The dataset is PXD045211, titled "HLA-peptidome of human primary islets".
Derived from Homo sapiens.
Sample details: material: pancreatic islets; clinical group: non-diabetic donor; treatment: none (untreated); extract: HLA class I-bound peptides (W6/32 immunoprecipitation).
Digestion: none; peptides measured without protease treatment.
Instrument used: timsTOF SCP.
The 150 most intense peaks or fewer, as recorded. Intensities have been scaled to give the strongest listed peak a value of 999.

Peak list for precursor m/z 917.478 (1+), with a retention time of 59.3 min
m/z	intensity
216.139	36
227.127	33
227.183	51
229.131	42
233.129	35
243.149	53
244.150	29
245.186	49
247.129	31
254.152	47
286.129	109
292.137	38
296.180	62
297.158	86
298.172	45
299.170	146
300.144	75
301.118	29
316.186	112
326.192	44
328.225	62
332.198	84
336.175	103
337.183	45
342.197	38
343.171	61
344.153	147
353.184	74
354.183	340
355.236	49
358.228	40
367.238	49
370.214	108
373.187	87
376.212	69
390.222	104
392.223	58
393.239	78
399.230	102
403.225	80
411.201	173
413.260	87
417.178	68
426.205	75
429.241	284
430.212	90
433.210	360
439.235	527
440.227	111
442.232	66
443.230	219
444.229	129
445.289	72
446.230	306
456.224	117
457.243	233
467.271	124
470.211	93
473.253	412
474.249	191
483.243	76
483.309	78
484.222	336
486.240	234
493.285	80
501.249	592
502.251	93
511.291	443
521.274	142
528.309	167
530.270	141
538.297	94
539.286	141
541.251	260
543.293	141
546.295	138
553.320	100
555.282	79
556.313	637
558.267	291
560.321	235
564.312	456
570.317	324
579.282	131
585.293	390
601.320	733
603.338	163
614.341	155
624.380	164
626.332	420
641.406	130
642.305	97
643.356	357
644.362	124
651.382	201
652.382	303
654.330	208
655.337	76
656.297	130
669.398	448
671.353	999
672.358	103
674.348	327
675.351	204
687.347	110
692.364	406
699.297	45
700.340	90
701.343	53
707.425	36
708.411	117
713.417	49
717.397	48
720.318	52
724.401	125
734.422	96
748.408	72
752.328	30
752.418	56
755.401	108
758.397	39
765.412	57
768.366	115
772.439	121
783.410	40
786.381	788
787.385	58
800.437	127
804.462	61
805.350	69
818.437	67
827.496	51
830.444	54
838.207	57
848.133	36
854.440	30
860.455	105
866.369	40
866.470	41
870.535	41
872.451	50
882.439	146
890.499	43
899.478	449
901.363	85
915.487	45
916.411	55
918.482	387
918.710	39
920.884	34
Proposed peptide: GPAQFGLDL
Match confidence: confident
Mods: none | Calculated monoisotopic mass: 916.4654 Da | Explained intensity: 35% | Backbone bonds with an ion: 7 of 8 | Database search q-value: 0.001 | Source protein: ER degradation-enhancing alpha-mannosidase-like protein 3 (EDEM3, Q9BZQ6) | Location: 666-674 | Precursor neutral mass: 916.471 Da | Order taken from the database: P2-A3
Explained peaks:
247.129  y2
564.312  y5
692.364  y6
860.455  y8
354.183  b4
501.249  b5
558.267  b6
671.353  b7
786.381  b8
399.230  y4-H2O
546.295  y5-H2O
674.348  y6-H2O
483.243  b5-H2O
484.222  b5-NH3
654.330  b7-NH3
768.366  b8-H2O
473.253  a5
530.270  a6
643.356  a7
758.397  a8
297.158  int(PAQ)
433.210  int(FGLD)
444.229  int(PAQF)
614.341  int(PAQFGL)
474.249  a5 13C
502.251  b5 13C
644.362  a7 13C
655.337  b7-NH3 13C
672.358  b7 13C
675.351  y6-H2O 13C
787.385  b8 13C